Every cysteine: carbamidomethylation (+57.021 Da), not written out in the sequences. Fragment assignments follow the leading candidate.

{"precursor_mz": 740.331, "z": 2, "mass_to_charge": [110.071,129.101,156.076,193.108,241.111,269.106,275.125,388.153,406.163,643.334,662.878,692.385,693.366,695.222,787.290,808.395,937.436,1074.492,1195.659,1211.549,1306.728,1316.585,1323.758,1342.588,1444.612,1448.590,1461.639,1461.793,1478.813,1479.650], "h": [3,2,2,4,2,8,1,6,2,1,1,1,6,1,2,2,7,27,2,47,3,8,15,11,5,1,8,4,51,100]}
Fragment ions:
693.366,y(5)
808.395,y(6) +D
937.436,y(7) +E
1074.492,y(8) +H
1211.549,y(9) +H
1342.588,y(10) +M
269.106,b(2) +HM
406.163,b(3) +H
787.290,b(6) +HED
388.153,b(3)-18
241.111,a(2)
1479.650,parent
110.071,imm. H
Assignment: HMHHEDQQVRY (99%)
Mods: none; Chemical formula: C62H90N22O19S; Explained intensity: 67%; Observed mass: 1478.647 Da

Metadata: Experimental condition: organism: Homo sapiens infected with Mycobacterium bovis BCG; strain: THP-1; material: macrophage-like cells (PMA-differentiated); treatment: infection with BCG-GFP; extract: HLA class I-bound peptides (W6/32 immunoprecipitation); fraction: pooled odd HPLC fractions. Prep note: protease digestion skipped. Acquisition was done on Orbitrap Fusion Lumos.